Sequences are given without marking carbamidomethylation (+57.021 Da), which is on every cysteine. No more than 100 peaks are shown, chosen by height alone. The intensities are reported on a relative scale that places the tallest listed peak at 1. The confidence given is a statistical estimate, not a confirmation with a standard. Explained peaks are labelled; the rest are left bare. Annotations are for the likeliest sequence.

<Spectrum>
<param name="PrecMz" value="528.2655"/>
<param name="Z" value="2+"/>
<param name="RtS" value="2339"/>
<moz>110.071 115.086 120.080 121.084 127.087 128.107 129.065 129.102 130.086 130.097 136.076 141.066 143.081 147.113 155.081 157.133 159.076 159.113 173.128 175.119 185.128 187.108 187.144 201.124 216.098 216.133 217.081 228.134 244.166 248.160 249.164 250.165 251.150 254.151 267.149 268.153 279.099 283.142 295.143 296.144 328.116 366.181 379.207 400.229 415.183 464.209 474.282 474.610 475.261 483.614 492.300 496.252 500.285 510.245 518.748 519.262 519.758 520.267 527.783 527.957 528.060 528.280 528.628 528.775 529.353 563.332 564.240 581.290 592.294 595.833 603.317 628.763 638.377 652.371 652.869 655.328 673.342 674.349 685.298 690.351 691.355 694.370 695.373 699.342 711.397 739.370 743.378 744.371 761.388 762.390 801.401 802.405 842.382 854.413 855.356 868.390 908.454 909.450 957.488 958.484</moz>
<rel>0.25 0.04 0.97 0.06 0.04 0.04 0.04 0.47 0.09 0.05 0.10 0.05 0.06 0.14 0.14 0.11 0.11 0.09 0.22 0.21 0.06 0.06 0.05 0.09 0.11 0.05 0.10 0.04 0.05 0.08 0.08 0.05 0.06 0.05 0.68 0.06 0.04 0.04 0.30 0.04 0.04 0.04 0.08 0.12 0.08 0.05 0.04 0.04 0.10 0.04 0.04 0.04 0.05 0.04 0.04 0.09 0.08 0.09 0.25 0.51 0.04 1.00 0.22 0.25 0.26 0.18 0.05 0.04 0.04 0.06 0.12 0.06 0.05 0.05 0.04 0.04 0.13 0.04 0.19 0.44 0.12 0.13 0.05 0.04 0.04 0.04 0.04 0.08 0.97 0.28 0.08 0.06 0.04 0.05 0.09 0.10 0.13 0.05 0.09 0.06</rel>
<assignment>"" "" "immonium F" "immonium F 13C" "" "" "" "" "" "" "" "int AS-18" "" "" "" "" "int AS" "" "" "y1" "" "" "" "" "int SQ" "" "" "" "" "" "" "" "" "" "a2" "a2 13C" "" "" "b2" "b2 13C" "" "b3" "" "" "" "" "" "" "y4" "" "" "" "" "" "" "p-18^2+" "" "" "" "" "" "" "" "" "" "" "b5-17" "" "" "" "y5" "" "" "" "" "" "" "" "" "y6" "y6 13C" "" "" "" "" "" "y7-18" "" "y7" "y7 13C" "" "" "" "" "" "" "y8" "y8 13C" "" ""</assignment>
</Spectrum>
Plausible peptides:
  FFASQTAQR, firm
Modifications: none
Calculated mass: 1054.5196 Da
Error: -3.0 ppm
Backbone bonds with an ion: 6 of 8
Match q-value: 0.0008
Neutral mass: 1054.516 Da
Peptide ends: one end was not made by the enzyme
Residues whose order the peaks leave open: T6-Q8

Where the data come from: organism=Cricetulus griseus. Recorded for this sample: strain: CHO-K1 (monoclonal antibody producing); material: cells; medium: SFM-II; treatment: temperature shift to 31 °C. Enzyme used for proteolysis: trypsin. Data were collected with HCD fragmentation on Orbitrap Eclipse.